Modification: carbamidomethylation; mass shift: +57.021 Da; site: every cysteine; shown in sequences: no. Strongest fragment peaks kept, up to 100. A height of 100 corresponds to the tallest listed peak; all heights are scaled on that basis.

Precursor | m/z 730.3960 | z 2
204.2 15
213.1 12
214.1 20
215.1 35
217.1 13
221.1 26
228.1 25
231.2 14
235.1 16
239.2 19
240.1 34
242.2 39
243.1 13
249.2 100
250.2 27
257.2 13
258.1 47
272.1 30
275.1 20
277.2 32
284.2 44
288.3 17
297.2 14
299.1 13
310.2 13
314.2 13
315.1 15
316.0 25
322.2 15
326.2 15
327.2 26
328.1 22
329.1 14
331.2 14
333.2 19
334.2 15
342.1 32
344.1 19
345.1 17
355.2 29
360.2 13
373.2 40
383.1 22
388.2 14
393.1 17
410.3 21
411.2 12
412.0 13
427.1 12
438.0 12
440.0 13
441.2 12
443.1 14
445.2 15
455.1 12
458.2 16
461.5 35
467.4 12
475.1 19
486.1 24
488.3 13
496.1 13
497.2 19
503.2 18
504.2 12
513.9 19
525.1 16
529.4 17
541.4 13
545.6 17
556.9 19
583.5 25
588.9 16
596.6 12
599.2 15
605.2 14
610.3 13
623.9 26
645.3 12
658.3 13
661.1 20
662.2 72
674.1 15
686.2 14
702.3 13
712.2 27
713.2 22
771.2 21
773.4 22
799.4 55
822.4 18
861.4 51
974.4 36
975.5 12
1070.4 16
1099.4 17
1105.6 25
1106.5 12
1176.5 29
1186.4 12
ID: IGLAMIEAAEKEGK
Certainty: almost certain
Could also be: none found
Molecular formula: C63H110N16O21S
Theoretical neutral mass: 1458.7752 Da
Mass error: +1.5 ppm
Intensity explained: 20%
Bonds covered: 8 of 13
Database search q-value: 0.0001
Protein match: Cysteine synthase (cysK, P37887)
Position in protein: 48-61
Interpreted peaks: 799.4 -> b8; 861.4 -> y8; 284.2 -> b3; 974.4 -> y9; 355.2 -> b4; 1176.5 -> y11; 327.2 -> a4; 1105.6 -> y10; 486.1 -> b5; 333.2 -> y3; 588.9 -> y11^2+; 315.1 -> y3-18; 599.2 -> b6; 204.2 -> y2; 975.5 -> y9 13C; 645.3 -> y12^2+; 1106.5 -> y10 13C

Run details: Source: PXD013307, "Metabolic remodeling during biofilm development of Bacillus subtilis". Sample from Bacillus subtilis subsp. subtilis NCIB 3610 = ATCC 6051 = DSM 10. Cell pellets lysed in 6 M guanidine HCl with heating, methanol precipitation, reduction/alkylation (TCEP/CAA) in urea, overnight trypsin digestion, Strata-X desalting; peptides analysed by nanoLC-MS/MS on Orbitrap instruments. Sample conditions: strain: NCIB 3610; material: pellicle biofilm cells; time: 32 h. The enzyme used for digestion was trypsin. The spectra were recorded with HCD fragmentation. Fragment m/z values are accurate only to about 0.5.